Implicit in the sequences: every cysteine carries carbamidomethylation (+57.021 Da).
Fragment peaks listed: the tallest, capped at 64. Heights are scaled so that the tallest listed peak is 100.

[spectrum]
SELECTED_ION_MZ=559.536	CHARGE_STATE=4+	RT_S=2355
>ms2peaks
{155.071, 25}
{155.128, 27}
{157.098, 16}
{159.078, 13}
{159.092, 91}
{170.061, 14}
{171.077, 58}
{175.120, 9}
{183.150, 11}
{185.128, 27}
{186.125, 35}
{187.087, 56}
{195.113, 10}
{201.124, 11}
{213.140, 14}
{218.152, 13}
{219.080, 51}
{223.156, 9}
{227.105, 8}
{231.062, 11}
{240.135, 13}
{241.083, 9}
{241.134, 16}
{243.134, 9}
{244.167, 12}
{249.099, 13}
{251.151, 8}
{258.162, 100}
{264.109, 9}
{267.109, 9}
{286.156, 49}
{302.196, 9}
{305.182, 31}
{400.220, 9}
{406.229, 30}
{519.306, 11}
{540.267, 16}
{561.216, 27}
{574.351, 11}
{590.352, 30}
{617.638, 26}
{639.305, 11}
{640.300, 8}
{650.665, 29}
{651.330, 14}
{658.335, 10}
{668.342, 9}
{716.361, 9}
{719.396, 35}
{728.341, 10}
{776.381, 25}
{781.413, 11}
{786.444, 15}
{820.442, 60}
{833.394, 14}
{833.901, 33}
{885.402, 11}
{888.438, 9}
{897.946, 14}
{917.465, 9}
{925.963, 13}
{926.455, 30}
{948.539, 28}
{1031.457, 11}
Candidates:
- VWVGKDSQEEEKTEALTSAK, probability 0.99
Observed mass: 2234.115 Da; Order not shown by the fragments: V1-W2, G4-K5, D6-Q8, A15-L16, A19-K20
Peak assignments:
218.152  y2
305.182  y3
406.229  y4
590.352  y6
719.396  y7
820.442  y8
948.539  y9
668.342  y12^2
833.394  y15^2
925.963  y17^2
617.638  y17^3
650.665  y18^3
286.156  b2
201.124  y2-NH3
888.438  y16-H2O^2
258.162  a2
157.098  internal VG
159.078  internal SA
185.128  internal AL
186.125  internal GK
400.220  internal VGKD
159.092  immonium W

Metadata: Organism of origin: Homo sapiens. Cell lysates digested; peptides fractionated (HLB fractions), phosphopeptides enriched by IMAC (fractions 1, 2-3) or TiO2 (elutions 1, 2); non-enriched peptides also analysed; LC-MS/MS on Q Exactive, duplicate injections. Dissociation method: HCD.